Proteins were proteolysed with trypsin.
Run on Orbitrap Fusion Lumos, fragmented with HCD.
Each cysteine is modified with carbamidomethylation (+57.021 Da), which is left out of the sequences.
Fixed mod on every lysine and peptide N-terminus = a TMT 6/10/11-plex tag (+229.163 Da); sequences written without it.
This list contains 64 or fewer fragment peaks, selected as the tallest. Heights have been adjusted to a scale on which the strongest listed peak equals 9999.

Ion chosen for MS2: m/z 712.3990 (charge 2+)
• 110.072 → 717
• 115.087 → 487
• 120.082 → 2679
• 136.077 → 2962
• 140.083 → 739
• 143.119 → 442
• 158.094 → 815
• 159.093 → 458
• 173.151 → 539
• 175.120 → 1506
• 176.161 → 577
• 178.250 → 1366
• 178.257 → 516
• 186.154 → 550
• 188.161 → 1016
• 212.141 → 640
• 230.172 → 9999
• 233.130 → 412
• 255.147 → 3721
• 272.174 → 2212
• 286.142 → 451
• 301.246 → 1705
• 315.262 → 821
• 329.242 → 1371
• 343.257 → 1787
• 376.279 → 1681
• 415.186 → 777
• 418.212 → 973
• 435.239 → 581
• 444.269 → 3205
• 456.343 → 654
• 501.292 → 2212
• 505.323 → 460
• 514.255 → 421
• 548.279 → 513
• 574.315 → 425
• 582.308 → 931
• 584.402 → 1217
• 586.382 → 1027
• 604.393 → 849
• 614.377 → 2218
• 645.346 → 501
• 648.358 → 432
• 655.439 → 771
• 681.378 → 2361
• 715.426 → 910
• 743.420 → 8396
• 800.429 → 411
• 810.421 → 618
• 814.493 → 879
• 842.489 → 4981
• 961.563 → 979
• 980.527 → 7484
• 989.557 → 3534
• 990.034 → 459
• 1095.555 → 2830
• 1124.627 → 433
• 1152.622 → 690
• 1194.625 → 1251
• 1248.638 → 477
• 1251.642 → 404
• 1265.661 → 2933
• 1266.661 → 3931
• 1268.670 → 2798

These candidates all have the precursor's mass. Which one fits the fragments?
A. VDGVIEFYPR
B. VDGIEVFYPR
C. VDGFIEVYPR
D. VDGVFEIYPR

Answer: B
Count of matched b and y ions: 13 for A, 17 for B, 12 for C and 11 for D.

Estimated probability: 99%
Ion assignments: 175.12 is y1, 272.17 is y2, 435.24 is y3, 582.31 is y4, 681.38 is y5, 810.42 is y6, 980.53 is y8, 1095.56 is y9, 548.28 is y9²⁺, 329.24 is b1, 444.27 is b2, 501.29 is b3, 614.38 is b4, 743.42 is b5, 842.49 is b6, 989.56 is b7, 1152.62 is b8, 158.09 is y1-NH3, 255.15 is y2-NH3, 418.21 is y3-NH3, 301.25 is a1, 586.38 is a4, 715.43 is a5, 814.49 is a6, 961.56 is a7, 1124.63 is a8, 286.14 is internal DGI, 415.19 is internal DGIE, 120.08 is immonium F, 136.08 is immonium Y, 230.17 is cleaved tag